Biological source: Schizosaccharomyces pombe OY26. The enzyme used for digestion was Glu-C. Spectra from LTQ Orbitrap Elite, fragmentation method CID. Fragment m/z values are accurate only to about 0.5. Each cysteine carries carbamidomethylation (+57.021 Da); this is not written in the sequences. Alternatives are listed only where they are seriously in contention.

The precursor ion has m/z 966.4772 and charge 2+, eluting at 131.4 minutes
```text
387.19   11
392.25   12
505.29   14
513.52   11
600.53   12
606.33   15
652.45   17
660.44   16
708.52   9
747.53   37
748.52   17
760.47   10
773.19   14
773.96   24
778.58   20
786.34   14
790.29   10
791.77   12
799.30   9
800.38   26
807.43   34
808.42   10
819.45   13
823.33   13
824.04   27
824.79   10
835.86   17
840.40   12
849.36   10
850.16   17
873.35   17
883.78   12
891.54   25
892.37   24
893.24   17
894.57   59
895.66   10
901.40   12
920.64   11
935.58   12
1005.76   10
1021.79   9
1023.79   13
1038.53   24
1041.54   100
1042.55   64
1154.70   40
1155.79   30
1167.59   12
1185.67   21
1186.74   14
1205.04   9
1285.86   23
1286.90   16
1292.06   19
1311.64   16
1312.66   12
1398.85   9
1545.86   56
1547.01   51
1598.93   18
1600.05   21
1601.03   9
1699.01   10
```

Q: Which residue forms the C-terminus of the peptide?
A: E (glutamate).

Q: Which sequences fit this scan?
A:
* DGITPYMIFFKDGLVSE (very high, 99%)

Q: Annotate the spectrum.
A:
- 387.19: b4
- 747.53: y7
- 748.52: y7 isotope
- 760.47: b7-H2O
- 778.58: b7
- 824.04: y14++
- 891.54: b8
- 894.57: y8
- 895.66: y8 isotope
- 1038.53: b9
- 1041.54: y9
- 1042.55: y9 isotope
- 1154.70: y10
- 1155.79: y10 isotope
- 1167.59: b10-H2O
- 1185.67: b10
- 1186.74: b10 isotope
- 1545.86: y13
- 1547.01: y13 isotope
- 1598.93: b14
- 1600.05: b14 isotope